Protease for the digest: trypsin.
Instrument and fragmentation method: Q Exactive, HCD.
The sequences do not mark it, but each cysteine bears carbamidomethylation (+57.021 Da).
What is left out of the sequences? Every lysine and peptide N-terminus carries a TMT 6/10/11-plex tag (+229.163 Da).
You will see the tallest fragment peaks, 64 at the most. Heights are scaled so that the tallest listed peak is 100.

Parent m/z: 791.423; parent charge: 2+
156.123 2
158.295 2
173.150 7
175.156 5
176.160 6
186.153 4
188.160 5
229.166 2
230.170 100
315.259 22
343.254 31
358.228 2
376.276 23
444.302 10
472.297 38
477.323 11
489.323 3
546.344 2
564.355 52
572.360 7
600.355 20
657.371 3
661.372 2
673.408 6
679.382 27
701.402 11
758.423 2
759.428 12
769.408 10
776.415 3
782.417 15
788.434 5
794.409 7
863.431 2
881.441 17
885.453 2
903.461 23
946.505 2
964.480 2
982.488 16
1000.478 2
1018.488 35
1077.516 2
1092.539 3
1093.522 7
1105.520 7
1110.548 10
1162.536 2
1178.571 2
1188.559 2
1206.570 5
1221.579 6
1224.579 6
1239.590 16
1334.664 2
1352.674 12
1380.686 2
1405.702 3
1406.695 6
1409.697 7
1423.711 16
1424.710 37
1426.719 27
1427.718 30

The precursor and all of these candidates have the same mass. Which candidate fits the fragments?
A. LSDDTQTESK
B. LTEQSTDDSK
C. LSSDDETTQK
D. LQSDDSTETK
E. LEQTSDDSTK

Choice E (LEQTSDDSTK). In terms of matched b and y ions, the counts are 4 for A, 9 for B, 4 for C, 6 for D and 18 for E.

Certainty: 0.99
Annotated peaks:
230.170: cleaved tag
315.259: a1
343.254: b1
376.276: y1
444.302: a2
472.297: b2
477.323: y2
546.344: y3-H2O
564.355: y3
572.360: a3
600.355: b3
661.372: y4-H2O
673.408: a4
679.382: y4
701.402: b4
782.417: p-H2O++
788.434: b5
794.409: y5
863.431: y6-H2O
881.441: y6
885.453: b6-H2O
903.461: b6
964.480: y7-H2O
982.488: y7
1000.478: b7-H2O
1018.488: b7
1092.539: y8-H2O
1093.522: y8-NH3
1105.520: b8
1110.548: y8
1178.571: a9
1188.559: b9-H2O
1206.570: b9
1221.579: y9-H2O
1239.590: y9